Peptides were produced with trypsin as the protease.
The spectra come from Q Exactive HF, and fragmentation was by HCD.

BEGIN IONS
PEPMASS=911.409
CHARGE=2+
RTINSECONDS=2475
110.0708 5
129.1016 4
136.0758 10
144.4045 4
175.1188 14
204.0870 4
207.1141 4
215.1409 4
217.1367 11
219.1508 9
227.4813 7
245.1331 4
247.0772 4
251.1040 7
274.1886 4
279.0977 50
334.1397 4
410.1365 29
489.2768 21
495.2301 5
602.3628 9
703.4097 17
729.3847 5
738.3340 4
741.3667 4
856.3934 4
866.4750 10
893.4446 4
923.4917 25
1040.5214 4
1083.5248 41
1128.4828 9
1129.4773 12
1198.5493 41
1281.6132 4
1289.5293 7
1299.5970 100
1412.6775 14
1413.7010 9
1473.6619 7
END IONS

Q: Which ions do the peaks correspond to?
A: 1299.5970 -> y11; 279.0977 -> b2; 1083.5248 -> y9; 1198.5493 -> y10; 410.1365 -> b3; 923.4917 -> y8; 489.2768 -> y4; 703.4097 -> y6; 1412.6775 -> y12; 175.1188 -> y1; 217.1367 -> int(MI-CO); 136.0758 -> Imm-Y; 866.4750 -> y7; 602.3628 -> y5; 251.1040 -> a2; 245.1331 -> int(MI); 274.1886 -> y2; 215.1409 -> int(IT)

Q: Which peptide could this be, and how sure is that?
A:
#1 YDMITDC[Carbamidomethyl]GYTISQVR (0.99)

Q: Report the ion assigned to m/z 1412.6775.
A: The identity of the m/z 1412.6775 peak is y12: the last 12 residues (ITDCGYTISQVR), charge 1+.

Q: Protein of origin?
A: Olfactomedin-like protein 3 (OLFML3, Q0VCP3), residues 129 to 143.